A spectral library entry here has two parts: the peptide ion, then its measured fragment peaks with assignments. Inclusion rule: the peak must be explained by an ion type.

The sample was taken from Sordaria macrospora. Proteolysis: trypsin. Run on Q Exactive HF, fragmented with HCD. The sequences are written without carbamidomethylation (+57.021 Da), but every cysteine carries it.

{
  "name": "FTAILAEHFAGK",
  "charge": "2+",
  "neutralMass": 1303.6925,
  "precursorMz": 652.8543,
  "masses": [110.072,120.081,129.103,130.086,145.097,147.113,157.134,173.092,185.128,199.182,204.135,221.128,227.175,231.113,249.124,268.168,275.171,285.134,286.178,302.150,320.164,338.147,405.249,422.242,433.246,451.230,485.215,559.302,570.304,688.338,759.382,854.452,872.464,985.540,1056.581,1157.629],
  "heights": [17,78,21,3,5,6,25,7,12,3,15,48,4,100,20,4,6,6,5,94,25,15,17,23,6,6,14,25,3,14,53,5,70,18,27,5],
  "ion": ["imm. H","imm. F","y1-H2O","y1-NH3","int(TA-CO)","y1","int(AI-CO)","int(TA)","int(AI)","int(IL-CO)","y2","a2","int(IL)","b2-H2O","b2","int(TAI-H2O)","y3","int(HF)","int(TAI)","b3-H2O","b3","int(AEH)","a4","y4","b4","int(LAEH)","int(AEHF)","y5","y11-H2O²⁺","y6","y7","y8-H2O","y8","y9","y10","y11"]
}
Certainty: confident

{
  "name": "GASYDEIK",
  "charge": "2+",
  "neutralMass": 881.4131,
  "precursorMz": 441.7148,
  "masses": [84.082,86.097,101.072,129.066,129.103,130.087,136.076,147.113,223.108,242.186,245.078,251.104,260.198,279.099,366.129,371.230,389.241,408.141,495.173,504.268,667.330,754.360],
  "heights": [15,6,100,51,14,16,20,28,44,4,25,16,36,6,18,15,12,15,20,31,7,21],
  "ion": ["imm. K-NH3","imm. L/I","a2","b2","y1-H2O","y1-NH3","imm. Y","y1","int(SY-CO)","y2-H2O","int(DE)","int(SY)","y2","int(YD)","int(SYD)","y3-H2O","y3","int(YDE)","int(SYDE)","y4","y5","y6"]
}
Certainty: confident